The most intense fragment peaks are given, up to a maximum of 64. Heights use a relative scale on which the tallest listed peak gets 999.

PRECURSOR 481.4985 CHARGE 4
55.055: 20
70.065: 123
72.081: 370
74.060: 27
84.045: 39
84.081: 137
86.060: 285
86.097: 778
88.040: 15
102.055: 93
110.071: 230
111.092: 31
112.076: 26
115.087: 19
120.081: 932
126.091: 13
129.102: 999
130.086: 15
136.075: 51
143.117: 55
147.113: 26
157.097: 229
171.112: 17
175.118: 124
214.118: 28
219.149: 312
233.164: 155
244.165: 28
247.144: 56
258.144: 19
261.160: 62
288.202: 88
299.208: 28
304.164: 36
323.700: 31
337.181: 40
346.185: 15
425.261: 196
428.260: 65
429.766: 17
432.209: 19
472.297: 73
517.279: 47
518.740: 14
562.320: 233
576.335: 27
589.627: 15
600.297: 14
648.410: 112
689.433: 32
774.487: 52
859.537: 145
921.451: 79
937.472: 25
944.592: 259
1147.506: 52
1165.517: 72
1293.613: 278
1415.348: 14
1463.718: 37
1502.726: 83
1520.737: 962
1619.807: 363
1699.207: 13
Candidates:
- [Carbamyl]-IFVGGIKEDTEEHHLR	0.45
- [Carbamyl]-LFVGGIKEDTEEHHLR	0.45
The I/L forms fit the peaks equally well.
Measured neutral mass: 1921.965 Da
Labelled peaks for the leading candidate: 72.081 is Imm-V, 74.060 is Imm-T, 84.045 is Imm-E-H2O, 84.081 is Imm-K-NH3, 86.097 is Imm-L/I, 88.040 is Imm-D, 102.055 is Imm-E, 110.071 is Imm-H, 120.081 is Imm-F, 129.102 is a1, 143.117 is internal GI-CO, 157.097 is b1, 171.112 is internal GI, 175.118 is y1, 214.118 is internal VGG, 219.149 is internal FV-CO, 247.144 is internal FV, 258.144 is internal KE, 288.202 is y2, 299.208 is internal GIK, 304.164 is b2, 337.181 is y5-H2O²⁺, 346.185 is y5²⁺, 425.261 is y3, 517.279 is b5, 518.740 is y8²⁺, 562.320 is y4, 589.627 is y15³⁺, 921.451 is y7, 1147.506 is y9-H2O, 1165.517 is y9, 1293.613 is y10, 1463.718 is y12, 1502.726 is y13-H2O, 1520.737 is y13, 1619.807 is y14

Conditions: The sample was obtained from Homo sapiens. Sample conditions: strain: SH-SY5Y; material: cell lysate tryptic digest (pooled, untreated cells); treatment: tyrosinase conversion; dose: tyrosinase:peptide 10:1. Proteolysis was carried out with trypsin. The data come from Q Exactive.